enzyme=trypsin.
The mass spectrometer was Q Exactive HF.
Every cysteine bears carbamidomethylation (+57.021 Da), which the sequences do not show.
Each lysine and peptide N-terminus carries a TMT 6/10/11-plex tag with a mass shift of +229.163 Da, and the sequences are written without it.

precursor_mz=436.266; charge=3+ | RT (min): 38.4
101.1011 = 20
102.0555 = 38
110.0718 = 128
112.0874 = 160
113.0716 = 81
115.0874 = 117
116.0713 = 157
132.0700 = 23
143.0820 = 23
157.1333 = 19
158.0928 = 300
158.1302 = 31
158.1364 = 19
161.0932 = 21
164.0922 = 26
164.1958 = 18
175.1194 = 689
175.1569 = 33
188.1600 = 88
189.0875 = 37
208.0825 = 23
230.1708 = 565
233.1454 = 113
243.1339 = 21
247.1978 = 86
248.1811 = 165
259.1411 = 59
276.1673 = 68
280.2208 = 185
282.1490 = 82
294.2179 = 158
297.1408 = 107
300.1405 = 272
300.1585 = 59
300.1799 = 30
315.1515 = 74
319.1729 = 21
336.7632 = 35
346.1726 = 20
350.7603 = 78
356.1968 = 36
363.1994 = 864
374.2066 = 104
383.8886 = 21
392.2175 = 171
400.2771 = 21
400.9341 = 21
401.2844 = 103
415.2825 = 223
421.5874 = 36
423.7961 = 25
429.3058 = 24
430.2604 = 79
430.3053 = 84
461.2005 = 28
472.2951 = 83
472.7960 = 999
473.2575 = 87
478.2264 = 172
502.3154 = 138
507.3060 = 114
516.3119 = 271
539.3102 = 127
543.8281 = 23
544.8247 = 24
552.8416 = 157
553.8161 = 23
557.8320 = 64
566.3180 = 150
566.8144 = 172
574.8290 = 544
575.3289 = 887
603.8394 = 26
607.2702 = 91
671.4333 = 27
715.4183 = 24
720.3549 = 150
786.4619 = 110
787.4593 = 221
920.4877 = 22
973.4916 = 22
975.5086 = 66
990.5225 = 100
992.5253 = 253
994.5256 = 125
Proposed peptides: {"KLEDSTR": "99%"}
Molecular formula: C50[13C]8H101N13[15N]2O18
Monoisotopic mass: 1305.7658 Da
Matched intensity: 46%
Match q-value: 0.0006
Neutral mass: 1305.776 Da
Order not fixed by the main ion series: none
Peaks accounted for: 175.1194 is y1 +R, 276.1673 is y2 +T, 363.1994 is y3 +S, 478.2264 is y4 +D, 607.2702 is y5 +E, 720.3549 is y6 +L, 294.2179 is b1^2 +K, 350.7603 is b2^2 +L, 415.2825 is b3^2 +E, 472.7960 is b4^2 +D, 516.3119 is b5^2 +S, 158.0928 is y1-NH3, 259.1411 is y2-NH3, 346.1726 is y3-NH3, 461.2005 is y4-NH3, 507.3060 is b5-H2O^2, 557.8320 is b6-H2O^2, 430.2604 is parent-H2O^3, 102.0555 is Imm-E, 112.0874 is Imm-R-NH3, 230.1708 is whole tag